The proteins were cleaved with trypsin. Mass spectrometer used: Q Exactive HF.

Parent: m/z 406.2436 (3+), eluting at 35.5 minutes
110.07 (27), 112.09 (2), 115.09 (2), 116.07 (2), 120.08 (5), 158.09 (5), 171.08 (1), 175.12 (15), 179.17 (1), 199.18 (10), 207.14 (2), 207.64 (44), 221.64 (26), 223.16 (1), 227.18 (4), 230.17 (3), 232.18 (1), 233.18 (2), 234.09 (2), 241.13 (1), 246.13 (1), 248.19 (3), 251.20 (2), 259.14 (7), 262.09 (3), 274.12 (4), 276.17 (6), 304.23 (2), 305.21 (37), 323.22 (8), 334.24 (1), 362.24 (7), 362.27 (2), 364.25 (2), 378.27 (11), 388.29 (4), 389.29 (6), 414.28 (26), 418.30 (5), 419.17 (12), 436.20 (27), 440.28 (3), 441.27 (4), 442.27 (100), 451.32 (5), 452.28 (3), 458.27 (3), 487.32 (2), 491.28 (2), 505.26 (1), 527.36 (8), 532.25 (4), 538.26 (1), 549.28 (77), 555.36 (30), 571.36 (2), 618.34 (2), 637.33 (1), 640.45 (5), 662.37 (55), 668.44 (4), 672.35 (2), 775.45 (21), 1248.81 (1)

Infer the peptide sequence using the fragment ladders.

The precursor, m/z 406.2436 with charge state 3+, has neutral mass 1215.709 Da.

The y ladder begins at 19.018 (water plus a proton) and is read from the C-terminus:
y1 175.12: +156.10 = R
y2 276.17: +101.05 = T
y3 436.20: +160.03 = C(+57.02)
y4 549.28: +113.08 = L/I
y5 662.37: +113.09 = L/I
y6 775.45: +113.08 = L/I
Going from the last y ion to the whole peptide (MH+): 441.27 = H with the terminal +304.21

With a proton (1.007) as the starting point, the b ladder from the N-terminus reads:
b1 442.27: +441.26 = H with the terminal +304.21
b2 555.36: +113.09 = L/I
b3 668.44: +113.08 = L/I

The matched sequence, [+304.2071]-HLIIC[+57.0215]TR, has a theoretical mass of 1215.708 Da. Note that the steps do not separate L from I.

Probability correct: 0.99
Annotation: 110.07 imm H | 112.09 imm R-NH3 | 158.09 y1-NH3+ | 175.12 y1+ | 199.18 internal-LI-CO | 221.64 b1++ | 227.18 internal-LI | 234.09 internal-C[+57.0215]T-CO | 246.13 internal-IC[+57.0215]-CO | 259.14 y2-NH3+ | 262.09 internal-C[+57.0215]T | 274.12 internal-IC[+57.0215] | 276.17 y2+ | 305.21 tag ion | 414.28 a1+ | 419.17 y3-NH3+ | 436.20 y3+ | 442.27 b1+ | 527.36 a2+ | 532.25 y4-NH3+ | 549.28 y4+ | 555.36 b2+ | 640.45 a3+ | 662.37 y5+ | 668.44 b3+ | 775.45 y6+